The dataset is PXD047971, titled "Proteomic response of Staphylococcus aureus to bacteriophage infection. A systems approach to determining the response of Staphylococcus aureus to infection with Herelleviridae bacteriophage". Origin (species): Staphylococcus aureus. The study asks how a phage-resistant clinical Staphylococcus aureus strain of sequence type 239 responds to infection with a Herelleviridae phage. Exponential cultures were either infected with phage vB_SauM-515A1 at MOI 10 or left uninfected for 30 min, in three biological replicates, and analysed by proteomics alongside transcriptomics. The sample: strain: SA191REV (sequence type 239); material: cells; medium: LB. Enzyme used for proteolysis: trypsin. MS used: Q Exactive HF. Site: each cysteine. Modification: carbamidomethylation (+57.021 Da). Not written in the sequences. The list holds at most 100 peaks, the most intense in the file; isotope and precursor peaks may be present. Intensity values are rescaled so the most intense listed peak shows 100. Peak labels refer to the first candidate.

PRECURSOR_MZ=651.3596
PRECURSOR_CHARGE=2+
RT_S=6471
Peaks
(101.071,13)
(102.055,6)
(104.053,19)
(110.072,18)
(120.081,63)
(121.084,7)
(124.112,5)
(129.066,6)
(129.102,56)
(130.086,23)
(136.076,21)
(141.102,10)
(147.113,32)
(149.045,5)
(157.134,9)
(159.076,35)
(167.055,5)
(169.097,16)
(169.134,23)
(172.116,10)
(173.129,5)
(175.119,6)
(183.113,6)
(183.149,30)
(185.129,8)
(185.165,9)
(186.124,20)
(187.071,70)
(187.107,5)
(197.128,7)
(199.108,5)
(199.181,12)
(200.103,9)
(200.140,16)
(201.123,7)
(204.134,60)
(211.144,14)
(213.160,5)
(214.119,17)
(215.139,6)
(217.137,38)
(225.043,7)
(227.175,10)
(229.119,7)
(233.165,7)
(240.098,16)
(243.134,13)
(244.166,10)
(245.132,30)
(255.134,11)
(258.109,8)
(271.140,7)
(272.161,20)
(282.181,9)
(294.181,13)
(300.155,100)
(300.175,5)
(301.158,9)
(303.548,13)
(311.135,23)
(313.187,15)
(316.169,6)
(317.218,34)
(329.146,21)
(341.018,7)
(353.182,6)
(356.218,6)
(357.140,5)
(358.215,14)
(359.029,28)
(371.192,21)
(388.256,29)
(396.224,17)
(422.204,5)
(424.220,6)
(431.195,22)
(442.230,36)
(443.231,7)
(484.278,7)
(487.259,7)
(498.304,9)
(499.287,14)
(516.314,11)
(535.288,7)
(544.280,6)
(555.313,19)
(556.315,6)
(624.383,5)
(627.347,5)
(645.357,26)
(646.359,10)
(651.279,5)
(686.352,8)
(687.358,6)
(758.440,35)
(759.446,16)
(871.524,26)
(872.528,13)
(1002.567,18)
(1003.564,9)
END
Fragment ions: 147.113 -> y1 +K, 204.134 -> y2 +G, 317.218 -> y3 +I, 388.256 -> y4 +A, 516.314 -> y5 +Q, 645.357 -> y6 +E, 758.440 -> y7 +L, 871.524 -> y8 +L, 1002.567 -> y9 +M, 187.071 -> b2 +DA, 300.155 -> b3 +I, 431.195 -> b4 +M, 544.280 -> b5 +L, 129.102 -> y1-H2O, 130.086 -> y1-NH3, 186.124 -> y2-H2O, 187.107 -> y2-NH3, 499.287 -> y5-NH3, 627.347 -> y6-H2O, 159.076 -> a2, 272.161 -> a3, 311.135 -> internal-EQA-H2O, 313.187 -> internal-QAI, 316.169 -> internal-AIM, 329.146 -> internal-EQA, 353.182 -> internal-LEQ-H2O, 356.218 -> internal-LLE, 358.215 -> internal-IML, 371.192 -> internal-LEQ, 442.230 -> internal-LEQA, 484.278 -> internal-LLEQ, 487.259 -> internal-MLLE, 101.071 -> imm. Q, 102.055 -> imm. E, 104.053 -> imm. M, 301.158 -> b3 iso1, 443.231 -> internal-LEQA iso1, 646.359 -> y6 iso1, 759.446 -> y7 iso1, 872.528 -> y8 iso1, 1003.564 -> y9 iso1
Peptide matches:
* DAIMLLEQAIGK (prob. 99%)
Modified residues: none; Error: -1.1 ppm; Matched intensity: 57%; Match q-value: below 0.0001; Protein match: Nuclease SbcCD subunit D (sbcD, Q99UD1); Species: Staphylococcus aureus; Neutral mass: 1300.705 Da; Order not fixed by the main ion series: D1-A2